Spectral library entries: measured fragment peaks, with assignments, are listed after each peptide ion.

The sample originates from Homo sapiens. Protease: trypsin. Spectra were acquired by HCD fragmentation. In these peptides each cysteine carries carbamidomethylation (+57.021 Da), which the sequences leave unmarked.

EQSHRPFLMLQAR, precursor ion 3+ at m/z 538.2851
* 975.538 4 y8
* 748.390 4
* 731.423 6 y6
* 678.372 74 y11++
* 663.402 4
* 634.856 21 y10++
* 628.375 3
* 620.294 4 b5-H2O
* 618.339 33 y5
* 606.369 3
* 579.299 3
* 574.319 3
* 566.326 20 y9++
* 554.772 3 b9-H2O++
* 532.281 100 prec-H2O+++
* 526.940 22
* 526.609 16
* 526.279 5
* 505.107 16
* 502.982 3
* 489.596 5
* 489.254 17 b8-H2O++
* 487.299 17 y4
* 475.254 5
* 454.205 11
* 452.585 3 y11+++
* 432.710 15 b7-H2O++
* 418.713 3
* 417.034 18
* 374.215 11 y3
* 332.206 4
* 310.648 5 b5-H2O++
* 304.275 5
* 301.058 37
* 299.061 26
* 295.680 3
* 294.680 3
* 294.653 3
* 260.347 2
* 246.156 3 y2
* 242.538 3
* 241.486 3
* 241.081 3 b2-NH3
* 240.098 17 b2-H2O
* 239.114 3
* 212.159 6
* 212.149 9
* 212.140 8
* 212.125 22
* 211.119 3
* 199.181 3
* 186.088 3
* 185.165 3
* 175.119 11 y1
* 167.055 6
* 162.824 3
* 147.113 3
* 147.077 5
* 129.102 3
* 129.066 14
* 120.081 12 Imm-F
* 110.072 22 Imm-H
* 102.056 4 a1
* 101.072 4 Imm-Q
Confidence: very strong

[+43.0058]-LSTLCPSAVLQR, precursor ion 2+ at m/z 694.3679
* 1261.748 19
* 1253.800 17
* 1231.648 7 y11
* 1203.666 5
* 1144.608 4 y10
* 1114.686 4
* 1043.564 15 y9
* 990.541 3
* 930.480 72 y8
* 877.467 7
* 821.562 19
* 790.511 3
* 770.449 100 y7
* 753.428 3 y7-NH3
* 742.380 3
* 722.493 15
* 689.928 6
* 689.673 6
* 689.424 6
* 685.173 11
* 684.924 9
* 680.418 6
* 675.366 3
* 674.873 6
* 674.409 5
* 673.398 5 y6
* 666.344 5
* 663.912 3
* 663.660 3
* 659.398 5
* 656.454 10
* 655.432 19
* 654.425 4
* 621.384 3
* 609.410 11
* 590.323 4
* 567.275 3
* 560.331 5
* 549.265 8
* 546.792 3
* 538.374 6
* 521.269 3
* 515.329 5 y4
* 472.274 3
* 465.744 8 y8++
* 462.199 3 internal STLC
* 458.259 8 b4
* 454.191 4
* 440.249 25 b4-H2O
* 436.182 10
* 425.288 7
* 416.260 7 y3
* 397.243 2
* 385.729 3 y7++
* 354.254 4
* 345.176 9 b3
* 327.165 34 b3-H2O
* 309.155 22
* 303.176 3 y2
* 284.161 6
* 274.121 3 internal LC
* 266.149 4
* 244.128 3 b2
* 226.118 6 b2-H2O
Confidence: very strong